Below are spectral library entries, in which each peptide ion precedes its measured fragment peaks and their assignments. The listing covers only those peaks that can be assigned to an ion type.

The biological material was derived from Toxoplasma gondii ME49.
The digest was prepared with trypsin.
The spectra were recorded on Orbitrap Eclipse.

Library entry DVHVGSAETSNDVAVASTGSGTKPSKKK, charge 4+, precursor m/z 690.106
129.10	6	y1-H2O
143.12	7	internal-VA-CO
171.11	9	internal-VA
187.11	6	a2
202.08	4	internal-SN
230.08	5	internal-ND
242.15	3	internal-AVA
275.21	5	y2
317.11	8	internal-SND
329.15	4	internal-NDV
352.16	13	b3
418.16	7	internal-TSND
439.71	4	b9-H2O^2+
448.71	5	b9^2+
451.23	8	b4
483.22	4	b10-H2O^2+
508.25	4	b5
540.24	4	b11-H2O^2+
559.83	6	y11^2+
587.39	13	y5
594.34	3	y12-H2O^2+
595.29	5	b6
597.76	7	b12-H2O^2+
603.35	18	y12^2+
606.76	19	b12^2+
629.86	6	y13-H2O^2+
638.87	49	y13^2+
648.31	7	b7-H2O
666.32	8	b7
679.40	5	y14-H2O^2+
683.31	4	b14-NH3^2+
688.40	41	y14^2+
714.92	9	y15-H2O^2+
723.92	100	y15^2+
773.45	21	y16^2+
795.36	25	b8
830.97	14	y17^2+
873.55	6	y8
878.40	10	b9-H2O
887.99	9	y18^2+
888.49	11	y18^2+ isotope
896.41	12	b9
931.50	8	y19^2+
932.01	11	y19^2+ isotope
960.58	4	y9
965.44	8	b10-H2O
983.45	5	b10
1017.61	9	y10
1097.48	5	b11
1118.65	5	y11
1205.69	9	y12
1212.52	22	b12
1276.72	7	y13
1382.62	4	b14
Assignment confidence: 0.99

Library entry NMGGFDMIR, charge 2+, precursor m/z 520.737
86.10	9	imm(L/I)
87.06	2	a1
88.04	7	imm(D)
104.05	8	imm(M)
120.08	9	imm(F)
175.12	10	y1
218.10	22	a2
229.06	4	b2-NH3
246.09	8	b2
247.07	1	internal-DM
263.10	1	internal-FD
271.18	2	y2-NH3
286.09	2	b3-NH3
288.20	1	y2
377.14	2	internal-GGFD
402.22	2	y3-NH3
419.24	13	y3
534.27	11	y4
681.34	5	y5
738.36	19	y6
777.36	1	y7-H2O
795.38	100	y7
926.42	4	y8
Assignment confidence: 0.99